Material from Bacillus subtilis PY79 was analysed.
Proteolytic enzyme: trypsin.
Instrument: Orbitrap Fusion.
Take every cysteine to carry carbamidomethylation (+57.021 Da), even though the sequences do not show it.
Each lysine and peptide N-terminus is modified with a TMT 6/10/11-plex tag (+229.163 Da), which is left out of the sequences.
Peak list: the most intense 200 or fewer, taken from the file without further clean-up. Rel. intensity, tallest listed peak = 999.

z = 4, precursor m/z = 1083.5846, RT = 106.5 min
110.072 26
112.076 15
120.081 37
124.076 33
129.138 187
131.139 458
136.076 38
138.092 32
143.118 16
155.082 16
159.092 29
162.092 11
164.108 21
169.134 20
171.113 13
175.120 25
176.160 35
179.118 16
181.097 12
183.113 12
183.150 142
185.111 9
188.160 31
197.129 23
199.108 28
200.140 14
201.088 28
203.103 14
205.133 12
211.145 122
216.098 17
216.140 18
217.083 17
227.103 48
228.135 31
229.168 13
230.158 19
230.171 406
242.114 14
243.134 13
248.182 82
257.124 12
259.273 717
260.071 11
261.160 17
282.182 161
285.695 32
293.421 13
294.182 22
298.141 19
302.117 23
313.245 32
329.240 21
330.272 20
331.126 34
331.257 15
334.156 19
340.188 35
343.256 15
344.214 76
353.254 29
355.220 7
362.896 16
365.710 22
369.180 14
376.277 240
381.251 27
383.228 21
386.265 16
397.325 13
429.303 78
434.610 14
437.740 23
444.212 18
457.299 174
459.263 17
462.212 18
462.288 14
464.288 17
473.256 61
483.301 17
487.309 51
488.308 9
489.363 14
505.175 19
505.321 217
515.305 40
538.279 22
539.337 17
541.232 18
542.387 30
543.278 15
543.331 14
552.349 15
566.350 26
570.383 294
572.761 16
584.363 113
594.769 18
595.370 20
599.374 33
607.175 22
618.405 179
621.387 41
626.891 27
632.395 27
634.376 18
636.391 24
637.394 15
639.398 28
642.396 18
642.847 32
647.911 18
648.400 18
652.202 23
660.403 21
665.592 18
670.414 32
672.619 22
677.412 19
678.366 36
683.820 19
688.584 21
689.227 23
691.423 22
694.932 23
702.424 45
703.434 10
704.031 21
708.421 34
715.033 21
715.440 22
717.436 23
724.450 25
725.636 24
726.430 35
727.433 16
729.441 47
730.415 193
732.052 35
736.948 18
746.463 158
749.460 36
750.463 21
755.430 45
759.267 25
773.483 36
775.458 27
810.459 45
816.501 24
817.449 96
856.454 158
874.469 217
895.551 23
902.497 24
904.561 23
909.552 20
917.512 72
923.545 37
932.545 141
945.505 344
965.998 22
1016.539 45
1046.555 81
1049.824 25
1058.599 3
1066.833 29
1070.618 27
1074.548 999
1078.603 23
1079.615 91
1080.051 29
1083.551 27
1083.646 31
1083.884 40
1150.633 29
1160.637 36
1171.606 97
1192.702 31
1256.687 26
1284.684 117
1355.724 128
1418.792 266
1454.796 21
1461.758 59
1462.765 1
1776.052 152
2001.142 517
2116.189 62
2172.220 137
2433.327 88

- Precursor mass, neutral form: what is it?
  4330.309 Da, where the mass equals 4 times (m/z − 1.00728).

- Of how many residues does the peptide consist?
  Length: 32 residues.

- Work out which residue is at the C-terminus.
  Residue: lysine (K).

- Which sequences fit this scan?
  NIICSGAEPLAVTDNLNFGNPEKPEIFWQIEK, probability 0.99

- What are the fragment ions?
  1074.55 b8, 131.14 tag reporter, 230.17 whole tag, 945.51 b7, 570.38 b3, 1418.79 y9, 376.28 y1, 874.47 b6, 505.32 y2, 730.42 b4, 129.14 tag reporter, 618.41 y3, 457.30 b2, 282.18 int PLA, 746.46 y4, 856.45 b6-H2O, 1776.05 y10, 183.15 int PL-CO, 932.55 y5, 1355.72 b11, 211.15 int PL, 1284.68 b10, 584.36 int PEK, 1171.61 b9, 817.45 b5, 1079.62 y6, 1046.56 a8, 429.30 a2, 344.21 b1, 917.51 a7, 2116.19 y13, 487.31 y2-H2O, 227.10 int EP, 729.44 y4-NH3, 810.46 int PEKPE, 702.42 a4, 120.08 immonium F, 923.55 int PEKPEI, 1160.64 y15++, 340.19 int EPL, 331.13 int TDN, 1192.70 y7, 228.14 int NL, 542.39 a3, 159.09 immonium W, 199.11 int EP-CO, 201.09 int AE, 381.25 int PLAV, 566.35 int PEK-H2O, 1256.69 a10, 1078.60 y14-NH3++, 1454.80 b12, 298.14 int AEP, 334.16 int FW, 444.21 int TDNL, 462.21 int FWQ, 217.08 int TD, 216.10 int SGA, 261.16 int IF, 143.12 int AV-CO, 200.14 int NL-CO, 243.13 int EI, 171.11 int AV, 703.43 a4 iso1, 488.31 y2-H2O iso1, 1058.60 y13++